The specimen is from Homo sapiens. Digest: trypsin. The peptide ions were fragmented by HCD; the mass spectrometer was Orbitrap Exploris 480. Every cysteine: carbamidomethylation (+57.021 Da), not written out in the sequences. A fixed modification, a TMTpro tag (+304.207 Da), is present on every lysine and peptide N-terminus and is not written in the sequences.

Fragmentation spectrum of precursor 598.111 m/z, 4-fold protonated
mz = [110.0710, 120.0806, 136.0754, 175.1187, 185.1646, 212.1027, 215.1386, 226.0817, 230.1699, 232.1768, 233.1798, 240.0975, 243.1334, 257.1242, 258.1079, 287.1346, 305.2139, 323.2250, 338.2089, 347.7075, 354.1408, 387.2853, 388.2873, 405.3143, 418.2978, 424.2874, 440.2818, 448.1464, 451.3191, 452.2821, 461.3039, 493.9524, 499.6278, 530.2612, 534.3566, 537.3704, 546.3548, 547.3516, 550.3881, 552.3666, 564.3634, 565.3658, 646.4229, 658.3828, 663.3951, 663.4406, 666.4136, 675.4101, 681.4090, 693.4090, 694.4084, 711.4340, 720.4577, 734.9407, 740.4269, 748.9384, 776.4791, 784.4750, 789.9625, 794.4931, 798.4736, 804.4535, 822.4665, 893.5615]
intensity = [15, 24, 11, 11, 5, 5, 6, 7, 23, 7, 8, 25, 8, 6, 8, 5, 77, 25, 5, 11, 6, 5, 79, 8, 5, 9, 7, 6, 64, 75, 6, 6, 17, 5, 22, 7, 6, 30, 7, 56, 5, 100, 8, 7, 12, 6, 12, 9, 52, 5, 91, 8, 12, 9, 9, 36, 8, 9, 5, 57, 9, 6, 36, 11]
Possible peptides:
  FLEQQNKVLETK (99%)
PTMs: only the fixed ones
Formula: C90[13C]21H184N20[15N]6O30
Calculated mass: 2388.4198 Da
Share of listed intensity explained: 72%
Cleavages seen: 11 of 11
Order taken from the database: none
Peaks accounted for: y1+ 451.3191 | y2+ 552.3666 | y3+ 681.4090 | y4+ 794.4931 | y5+ 893.5615 | y6++ 663.4406 | y7++ 720.4577 | b1+ 452.2821 | b2+ 565.3658 | b3+ 694.4084 | b4+ 822.4665 | b7++ 748.9384 | b8++ 798.4736 | y2-H2O+ 534.3566 | y3-H2O+ 663.3951 | y4-H2O+ 776.4791 | b2-H2O+ 547.3516 | b4-H2O+ 804.4535 | b7-NH3++ 740.4269 | b8-NH3++ 789.9625 | a1+ 424.2874 | a2+ 537.3704 | a3+ 666.4136 | int LE-CO 215.1386 | int EQ-H2O 240.0975 | int LE 243.1334 | int QQ 257.1242 | int EQ 258.1079 | int NKV 646.4229 | int QNK 675.4101 | imm. F 120.0806 | whole tag 305.2139